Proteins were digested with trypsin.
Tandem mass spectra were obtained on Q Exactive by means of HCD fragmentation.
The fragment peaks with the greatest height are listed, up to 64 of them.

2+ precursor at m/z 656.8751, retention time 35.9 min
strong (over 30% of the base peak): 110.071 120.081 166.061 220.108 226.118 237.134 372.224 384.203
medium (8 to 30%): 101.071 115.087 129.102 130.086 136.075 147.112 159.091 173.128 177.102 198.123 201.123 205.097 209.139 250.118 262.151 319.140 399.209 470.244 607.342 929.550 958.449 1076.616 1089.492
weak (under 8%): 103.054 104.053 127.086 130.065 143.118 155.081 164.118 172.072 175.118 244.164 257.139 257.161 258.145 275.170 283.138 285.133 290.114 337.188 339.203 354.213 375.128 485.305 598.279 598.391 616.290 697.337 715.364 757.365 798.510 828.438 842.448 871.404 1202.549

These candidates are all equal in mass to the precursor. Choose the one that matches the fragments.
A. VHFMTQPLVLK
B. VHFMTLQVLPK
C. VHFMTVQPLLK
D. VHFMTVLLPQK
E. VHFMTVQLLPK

It is D, VHFMTVLLPQK.

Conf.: 99%
Annotated peaks: 147.112 [y1 +K], 275.170 [y2 +Q], 372.224 [y3 +P], 485.305 [y4 +L], 598.391 [y5 +L], 798.510 [y7 +TV], 929.550 [y8 +M], 1076.616 [y9 +F], 607.342 [y10^2 +H], 237.134 [b2 +VH], 384.203 [b3 +F], 616.290 [b5 +MT], 715.364 [b6 +V], 828.438 [b7 +L], 129.102 [y1-H2O], 130.086 [y1-NH3], 257.161 [y2-H2O], 258.145 [y2-NH3], 354.213 [y3-H2O], 598.279 [b5-H2O], 209.139 [a2], 173.128 [TV-CO internal], 198.123 [PQ-CO internal], 201.123 [TV internal], 226.118 [PQ internal], 257.139 [HF-CO internal], 285.133 [HF internal], 339.203 [LPQ internal], 101.071 [imm(Q)], 104.053 [imm(M)], 110.071 [imm(H)], 120.081 [imm(F)]
Further peaks fit a co-eluting peptide: FGNYGPQLMSNTWAHSR (3+), giving 175.118 [y1], 205.097 [b2], 262.151 [y2], 319.140 [b3], 399.209 [y3], 470.244 [y4], 958.449 [y8], 1089.492 [y9]